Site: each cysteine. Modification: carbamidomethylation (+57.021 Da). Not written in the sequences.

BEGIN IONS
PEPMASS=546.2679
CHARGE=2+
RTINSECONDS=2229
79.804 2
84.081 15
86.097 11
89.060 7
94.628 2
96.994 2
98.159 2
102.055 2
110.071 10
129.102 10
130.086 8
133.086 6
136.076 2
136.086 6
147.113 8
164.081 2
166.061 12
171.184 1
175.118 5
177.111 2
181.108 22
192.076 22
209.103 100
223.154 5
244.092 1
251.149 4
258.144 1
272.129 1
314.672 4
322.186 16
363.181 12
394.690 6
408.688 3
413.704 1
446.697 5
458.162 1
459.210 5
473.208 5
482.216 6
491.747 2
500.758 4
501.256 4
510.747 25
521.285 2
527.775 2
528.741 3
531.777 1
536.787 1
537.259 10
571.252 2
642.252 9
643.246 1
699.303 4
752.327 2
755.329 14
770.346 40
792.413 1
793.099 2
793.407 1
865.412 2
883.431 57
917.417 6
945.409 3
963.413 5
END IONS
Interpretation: AHIAQLCEK with a sodium ion in place of a proton (+21.982 Da) (unlocalised) (0.90)
Observed mass: 1090.521 Da
Ions assigned:
84.081,K-NH3 immonium
86.097,L/I immonium
110.071,H immonium
129.102,y1-H2O
130.086,y1-NH3
147.113,y1
181.108,a2
209.103,b2
223.154,internal-HI-CO
251.149,internal-HI
322.186,b3
458.162,y3
473.208,b8²⁺
510.747,y8²⁺
521.285,b5
537.259,precursor-H2O²⁺
571.252,y4
699.303,y5
752.327,y6-H2O
770.346,y6
865.412,y7-H2O
883.431,y7
945.409,b8

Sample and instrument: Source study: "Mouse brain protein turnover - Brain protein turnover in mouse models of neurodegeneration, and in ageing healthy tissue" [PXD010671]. The sample analysed here came from Mus musculus. Sample conditions: medium: heavy lysine (13C6-lysine) diet. The peptides result from digestion with trypsin. Fragmentation: HCD; instrument: Q Exactive.